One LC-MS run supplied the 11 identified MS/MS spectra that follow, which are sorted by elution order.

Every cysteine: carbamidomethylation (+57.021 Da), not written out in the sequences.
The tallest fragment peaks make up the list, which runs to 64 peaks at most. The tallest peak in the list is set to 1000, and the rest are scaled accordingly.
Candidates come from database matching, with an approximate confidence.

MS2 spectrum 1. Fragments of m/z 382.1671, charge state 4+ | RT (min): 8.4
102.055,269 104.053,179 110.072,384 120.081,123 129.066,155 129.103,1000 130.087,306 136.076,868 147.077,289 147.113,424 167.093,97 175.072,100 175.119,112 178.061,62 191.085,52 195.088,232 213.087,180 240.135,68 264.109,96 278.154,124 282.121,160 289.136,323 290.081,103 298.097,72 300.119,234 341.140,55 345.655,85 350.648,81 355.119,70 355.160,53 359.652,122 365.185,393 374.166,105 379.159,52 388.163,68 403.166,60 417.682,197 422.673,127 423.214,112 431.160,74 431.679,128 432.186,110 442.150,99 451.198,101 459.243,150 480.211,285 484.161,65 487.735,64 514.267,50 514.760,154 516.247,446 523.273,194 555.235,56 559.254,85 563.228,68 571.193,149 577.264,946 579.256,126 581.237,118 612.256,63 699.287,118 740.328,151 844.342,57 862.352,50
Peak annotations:
147.113	y1 +K
278.154	y2 +M
365.185	y3 +S
480.211	y4 +D
577.264	y5 +P
289.136	y5 2+
740.328	y6 +Y
579.256	y9 2+ +CEK
432.186	y10 3+ +H
451.198	y11 3+ +G
175.072	b2 +SS
581.237	b10 2+
129.103	y1-H2O
130.087	y1-NH3
559.254	y5-H2O
147.077	a2
167.093	internal GH-CO
195.088	internal GH
213.087	internal PD
264.109	internal SGH-H2O
282.121	internal SGH
290.081	internal CE
298.097	internal HC
300.119	internal PDS
355.119	internal GHC
431.160	internal PDSM
442.150	internal SGHC
484.161	internal GHCE
555.235	internal HCEK
102.055	Imm-E
104.053	Imm-M
110.072	Imm-H
136.076	Imm-Y
Peptide call: SSGHCEKYPDSMK, probability 0.99

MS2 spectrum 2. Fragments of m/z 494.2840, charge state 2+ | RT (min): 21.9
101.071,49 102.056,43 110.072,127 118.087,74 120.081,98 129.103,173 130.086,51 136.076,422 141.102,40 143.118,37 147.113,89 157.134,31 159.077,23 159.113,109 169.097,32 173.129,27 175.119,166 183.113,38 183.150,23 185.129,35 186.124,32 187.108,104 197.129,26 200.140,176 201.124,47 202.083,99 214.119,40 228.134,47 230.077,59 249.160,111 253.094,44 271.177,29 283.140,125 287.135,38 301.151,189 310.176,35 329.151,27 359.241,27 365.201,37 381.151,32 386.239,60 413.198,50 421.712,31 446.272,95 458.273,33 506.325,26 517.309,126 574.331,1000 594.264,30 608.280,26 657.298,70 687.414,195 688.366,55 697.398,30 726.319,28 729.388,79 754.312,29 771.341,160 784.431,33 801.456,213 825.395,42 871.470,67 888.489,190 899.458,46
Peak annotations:
175.119	y1 +R
359.241	y3 +AI
446.272	y4 +S
517.309	y5 +A
574.331	y6 +G
687.414	y7 +I
801.456	y8 +N
888.489	y9 +S
187.108	b2 +VS
301.151	b3 +N
271.177	y2-NH3
784.431	y8-NH3
871.470	y9-NH3
169.097	b2-H2O
283.140	b3-H2O
159.113	a2
157.134	internal AI-CO
159.077	internal AS
185.129	internal AI
200.140	internal NI-CO
202.083	internal SN
228.134	internal NI
287.135	internal GASA
Peptide call: VSNIGASAIR, probability 0.99

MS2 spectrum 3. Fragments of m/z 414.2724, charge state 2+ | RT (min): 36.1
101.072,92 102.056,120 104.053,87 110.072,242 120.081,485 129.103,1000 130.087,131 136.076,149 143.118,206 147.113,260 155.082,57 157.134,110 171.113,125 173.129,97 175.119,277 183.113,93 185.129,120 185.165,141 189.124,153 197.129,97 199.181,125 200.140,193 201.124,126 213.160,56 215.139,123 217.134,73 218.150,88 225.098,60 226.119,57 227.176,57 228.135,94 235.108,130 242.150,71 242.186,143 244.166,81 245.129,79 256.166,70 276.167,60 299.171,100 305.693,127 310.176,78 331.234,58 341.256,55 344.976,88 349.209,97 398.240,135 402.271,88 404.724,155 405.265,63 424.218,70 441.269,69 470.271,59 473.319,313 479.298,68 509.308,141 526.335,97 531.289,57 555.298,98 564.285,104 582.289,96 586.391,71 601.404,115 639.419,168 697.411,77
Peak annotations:
147.113	y1 +K
331.234	y3 +AI
402.271	y4 +A
586.391	y6 +AL
242.150	b2 +LQ
129.103	y1-H2O
130.087	y1-NH3
242.186	y2-H2O
479.298	b5-H2O
405.265	precursor-H2O 2+
101.072	Imm-Q
Peptide call: LQALAAIK, probability 0.90

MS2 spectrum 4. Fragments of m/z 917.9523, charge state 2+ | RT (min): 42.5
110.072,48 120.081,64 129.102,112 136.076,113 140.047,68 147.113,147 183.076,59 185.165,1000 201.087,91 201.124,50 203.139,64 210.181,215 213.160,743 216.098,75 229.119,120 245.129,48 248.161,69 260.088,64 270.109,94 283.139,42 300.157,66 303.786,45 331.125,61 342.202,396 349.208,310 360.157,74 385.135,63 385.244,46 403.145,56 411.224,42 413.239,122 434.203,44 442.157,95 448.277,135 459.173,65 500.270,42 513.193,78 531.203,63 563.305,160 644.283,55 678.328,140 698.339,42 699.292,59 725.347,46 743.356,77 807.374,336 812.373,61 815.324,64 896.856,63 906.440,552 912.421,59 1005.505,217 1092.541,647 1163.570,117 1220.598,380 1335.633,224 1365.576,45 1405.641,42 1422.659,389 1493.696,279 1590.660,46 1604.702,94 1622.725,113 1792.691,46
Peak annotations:
147.113	y1 +K
248.161	y2 +T
349.208	y3 +T
448.277	y4 +V
563.305	y5 +D
678.328	y6 +D
807.374	y7 +E
906.440	y8 +V
1005.505	y9 +V
1092.541	y10 +S
1163.570	y11 +A
1220.598	y12 +G
1335.633	y13 +D
1422.659	y14 +S
1493.696	y15 +A
1622.725	y16 +E
213.160	b2 +LV
342.202	b3 +E
413.239	b4 +A
500.270	b5 +S
743.356	b8 +DGA
129.102	y1-H2O
1405.641	y14-NH3
725.347	b8-H2O
812.373	b9-H2O
185.165	a2
385.244	a4
183.076	internal EA-H2O
201.087	internal EA
201.124	internal VT
216.098	internal GAS
229.119	internal VE
260.088	internal SDG
300.157	internal VEA
331.125	internal ASDG
403.145	internal EASD
459.173	internal VEDD
Peptide call: LVEASDGASVVEDDVTTK, probability 0.99

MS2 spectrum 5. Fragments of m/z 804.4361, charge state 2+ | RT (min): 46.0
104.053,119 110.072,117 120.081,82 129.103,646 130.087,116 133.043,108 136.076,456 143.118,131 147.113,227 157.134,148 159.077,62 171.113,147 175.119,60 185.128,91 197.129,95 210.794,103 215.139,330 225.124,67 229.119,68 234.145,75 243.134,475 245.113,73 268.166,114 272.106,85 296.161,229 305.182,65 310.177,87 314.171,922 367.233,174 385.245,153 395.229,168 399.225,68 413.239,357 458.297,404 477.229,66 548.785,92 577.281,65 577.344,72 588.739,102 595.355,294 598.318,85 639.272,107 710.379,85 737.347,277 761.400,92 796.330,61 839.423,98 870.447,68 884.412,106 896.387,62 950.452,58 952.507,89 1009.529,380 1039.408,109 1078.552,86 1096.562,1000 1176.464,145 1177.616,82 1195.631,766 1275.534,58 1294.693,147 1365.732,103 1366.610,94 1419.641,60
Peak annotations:
147.113	y1 +K
458.297	y4 +PTI
595.355	y5 +H
710.379	y6 +D
839.423	y7 +E
952.507	y8 +L
1009.529	y9 +G
1096.562	y10 +S
548.785	y10 2+
1195.631	y11 +V
598.318	y11 2+
1294.693	y12 +V
1365.732	y13 +A
243.134	b2 +EL
314.171	b3 +A
413.239	b4 +V
129.103	y1-H2O
130.087	y1-NH3
577.344	y5-H2O
1078.552	y10-H2O
1177.616	y11-H2O
225.124	b2-H2O
296.161	b3-H2O
395.229	b4-H2O
215.139	a2
385.245	a4
143.118	internal AV-CO
157.134	internal LA-CO
171.113	internal AV
185.128	internal LA
110.072	Imm-H
Peptide call: ELAVVSGLEDHPTIK, probability 0.99

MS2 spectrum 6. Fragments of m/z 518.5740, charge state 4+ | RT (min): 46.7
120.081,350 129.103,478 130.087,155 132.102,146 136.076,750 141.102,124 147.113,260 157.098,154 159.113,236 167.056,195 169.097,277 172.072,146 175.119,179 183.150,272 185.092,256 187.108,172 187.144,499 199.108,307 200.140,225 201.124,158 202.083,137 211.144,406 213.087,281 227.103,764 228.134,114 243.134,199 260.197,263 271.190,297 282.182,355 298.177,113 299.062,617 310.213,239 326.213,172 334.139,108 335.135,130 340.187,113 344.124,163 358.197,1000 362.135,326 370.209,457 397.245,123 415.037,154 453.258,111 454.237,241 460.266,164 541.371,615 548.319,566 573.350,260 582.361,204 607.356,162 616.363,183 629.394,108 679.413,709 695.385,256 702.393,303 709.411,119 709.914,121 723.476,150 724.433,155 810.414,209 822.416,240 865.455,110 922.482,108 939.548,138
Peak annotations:
147.113	y1 +K
260.197	y2 +L
187.144	y3 2+ +I
541.371	y5 +PA
271.190	y5 2+
724.433	y14 2+
187.108	b2 +VS
397.245	b4 +PL
709.411	b14 2+
129.103	y1-H2O
130.087	y1-NH3
723.476	y7-H2O
169.097	b2-H2O
159.113	a2
709.914	b14 2+ isotope
Peptide call: VSPLVKPRPPSATSIPAILK, probability 0.90

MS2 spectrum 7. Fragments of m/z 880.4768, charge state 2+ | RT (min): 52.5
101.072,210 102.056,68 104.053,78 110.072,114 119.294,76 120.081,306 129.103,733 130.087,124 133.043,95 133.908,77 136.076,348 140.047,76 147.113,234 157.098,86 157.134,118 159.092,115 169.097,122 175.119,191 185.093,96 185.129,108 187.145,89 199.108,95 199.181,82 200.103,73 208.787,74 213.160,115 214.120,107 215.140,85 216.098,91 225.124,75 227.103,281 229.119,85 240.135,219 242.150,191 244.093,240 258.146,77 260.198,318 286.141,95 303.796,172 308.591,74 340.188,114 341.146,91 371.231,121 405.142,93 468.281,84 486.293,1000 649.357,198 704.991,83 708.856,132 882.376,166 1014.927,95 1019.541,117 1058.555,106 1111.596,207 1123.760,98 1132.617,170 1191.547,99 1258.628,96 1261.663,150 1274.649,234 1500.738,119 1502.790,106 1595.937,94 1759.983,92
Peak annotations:
147.113	y1 +K
260.198	y2 +I
486.293	y4 +PE
649.357	y5 +Y
1019.541	y8 +QEL
1132.617	y9 +L
1261.663	y10 +E
1502.790	y12 +LQ
258.146	b2 +KE
371.231	b3 +L
1111.596	b9
1274.649	b10 +Y
1500.738	b12 +PE
129.103	y1-H2O
130.087	y1-NH3
468.281	y4-H2O
240.135	b2-H2O
340.188	internal PEI
101.072	Imm-Q
102.056	Imm-E
136.076	Imm-Y
Peptide call: KELQELQELYPEIK, probability 0.99

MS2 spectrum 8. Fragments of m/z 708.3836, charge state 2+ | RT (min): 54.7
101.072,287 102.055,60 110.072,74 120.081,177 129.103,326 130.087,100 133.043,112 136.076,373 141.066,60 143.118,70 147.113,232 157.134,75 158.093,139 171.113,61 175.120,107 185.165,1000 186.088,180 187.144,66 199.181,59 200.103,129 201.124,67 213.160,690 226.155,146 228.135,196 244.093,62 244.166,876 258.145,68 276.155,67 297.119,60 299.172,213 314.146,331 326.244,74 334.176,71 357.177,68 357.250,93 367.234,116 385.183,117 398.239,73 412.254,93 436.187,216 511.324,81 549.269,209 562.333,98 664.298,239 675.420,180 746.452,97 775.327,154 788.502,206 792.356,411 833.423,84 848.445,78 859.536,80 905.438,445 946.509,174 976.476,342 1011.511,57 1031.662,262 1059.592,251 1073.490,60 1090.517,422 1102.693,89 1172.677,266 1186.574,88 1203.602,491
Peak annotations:
147.113	y1 +K
276.155	y2 +E
436.187	y3 +C
549.269	y4 +L
664.298	y5 +D
792.356	y6 +Q
905.438	y7 +I
976.476	y8 +A
1090.517	y9 +N
1203.602	y10 +L
213.160	b2 +VI
326.244	b3 +L
511.324	b5 +NA
129.103	y1-H2O
130.087	y1-NH3
258.145	y2-H2O
775.327	y6-NH3
1073.490	y9-NH3
1186.574	y10-NH3
185.165	a2
158.093	internal NA-CO
186.088	internal NA
228.135	internal LN
244.093	internal QD
299.172	internal LNA
357.177	internal IQD
412.254	internal ILNA
101.072	Imm-Q
102.055	Imm-E
133.043	Imm-C(cam)
Peptide call: VILNAIQDLCEK, probability 0.99

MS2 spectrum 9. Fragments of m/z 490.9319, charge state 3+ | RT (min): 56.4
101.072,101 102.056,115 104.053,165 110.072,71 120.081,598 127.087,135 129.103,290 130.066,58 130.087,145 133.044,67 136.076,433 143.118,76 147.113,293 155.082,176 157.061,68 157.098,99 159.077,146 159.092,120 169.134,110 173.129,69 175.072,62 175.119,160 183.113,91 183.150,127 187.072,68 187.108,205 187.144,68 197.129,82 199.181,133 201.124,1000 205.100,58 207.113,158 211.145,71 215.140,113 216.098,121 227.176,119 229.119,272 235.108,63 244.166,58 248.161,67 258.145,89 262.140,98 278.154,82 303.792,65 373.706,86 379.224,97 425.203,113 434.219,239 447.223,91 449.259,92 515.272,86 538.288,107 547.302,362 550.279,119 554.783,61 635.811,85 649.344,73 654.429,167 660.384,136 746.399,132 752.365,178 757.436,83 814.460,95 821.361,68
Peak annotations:
175.119	y1 +R
434.219	y3 +VC
547.302	y4 +I
660.384	y5 +I
757.436	y6 +P
379.224	y6 2+
814.460	y7 +G
187.072	b2 +DA
159.077	a2
133.044	Imm-C(cam)
Peptide call: DANSGLVGPIIVCR, probability 0.99

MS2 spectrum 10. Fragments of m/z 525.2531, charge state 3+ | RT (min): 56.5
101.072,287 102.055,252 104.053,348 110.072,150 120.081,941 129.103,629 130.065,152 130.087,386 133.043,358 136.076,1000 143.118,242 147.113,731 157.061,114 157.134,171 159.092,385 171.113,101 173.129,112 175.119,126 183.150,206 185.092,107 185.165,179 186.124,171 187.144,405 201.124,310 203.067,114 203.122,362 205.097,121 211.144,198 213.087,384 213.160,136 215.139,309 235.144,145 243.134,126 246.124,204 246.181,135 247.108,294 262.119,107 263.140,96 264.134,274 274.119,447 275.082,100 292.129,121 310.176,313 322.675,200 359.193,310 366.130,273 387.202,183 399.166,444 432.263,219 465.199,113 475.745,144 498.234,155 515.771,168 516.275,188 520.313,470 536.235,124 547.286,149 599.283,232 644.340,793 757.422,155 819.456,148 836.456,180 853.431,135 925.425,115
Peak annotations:
147.113	y1 +K
310.176	y2 +Y
520.313	y4 +PI
925.425	y7 +CNM
203.067	b2 +SD
366.130	b3 +Y
465.199	b4 +V
536.235	b5 +A
129.103	y1-H2O
130.087	y1-NH3
104.053	Imm-M
133.043	Imm-C(cam)
136.076	Imm-Y
Peptide call: SDYVALCNMPIYK, probability 0.99

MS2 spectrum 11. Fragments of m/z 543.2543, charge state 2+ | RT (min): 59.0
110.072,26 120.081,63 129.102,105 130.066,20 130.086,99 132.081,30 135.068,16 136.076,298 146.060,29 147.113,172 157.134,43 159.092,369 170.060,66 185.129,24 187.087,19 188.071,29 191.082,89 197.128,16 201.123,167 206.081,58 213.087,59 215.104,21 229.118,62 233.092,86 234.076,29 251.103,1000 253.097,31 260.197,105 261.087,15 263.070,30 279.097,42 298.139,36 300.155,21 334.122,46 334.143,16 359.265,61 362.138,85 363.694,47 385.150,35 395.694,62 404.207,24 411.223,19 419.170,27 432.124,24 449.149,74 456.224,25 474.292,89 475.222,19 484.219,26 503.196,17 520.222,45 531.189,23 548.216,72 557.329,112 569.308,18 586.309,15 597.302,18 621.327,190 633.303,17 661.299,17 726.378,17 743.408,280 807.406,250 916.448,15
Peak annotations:
147.113	y1 +K
260.197	y2 +L
359.265	y3 +V
474.292	y4 +D
621.327	y5 +M[+15.9949]
807.406	y6 +W
404.207	y6 2+
279.097	b2 +DY
129.102	y1-H2O
130.086	y1-NH3
557.329	y5-CH4SO
743.408	y6-CH4SO
395.694	y6-NH3 2+
261.087	b2-H2O
548.216	b4-CH4SO
251.103	a2
215.104	internal DV
263.070	internal M[+15.9949]D
334.122	internal WM[+15.9949]
362.138	internal M[+15.9949]DV
449.149	internal WM[+15.9949]D
475.222	internal M[+15.9949]DVL
136.076	Imm-Y
159.092	Imm-W
Peptide call: DYWM[+15.9949]DVLK, probability 0.99

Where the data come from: Species sampled: Actinia fragacea. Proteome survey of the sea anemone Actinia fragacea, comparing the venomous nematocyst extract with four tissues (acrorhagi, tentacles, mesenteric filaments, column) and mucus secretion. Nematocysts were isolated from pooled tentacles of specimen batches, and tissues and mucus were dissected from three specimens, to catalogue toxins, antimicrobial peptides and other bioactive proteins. Recorded for this sample: extract: SDT buffer protein extract, trypsin digest. Protease: trypsin. The measurements used Q Exactive HF as the mass spectrometer and HCD for fragmentation.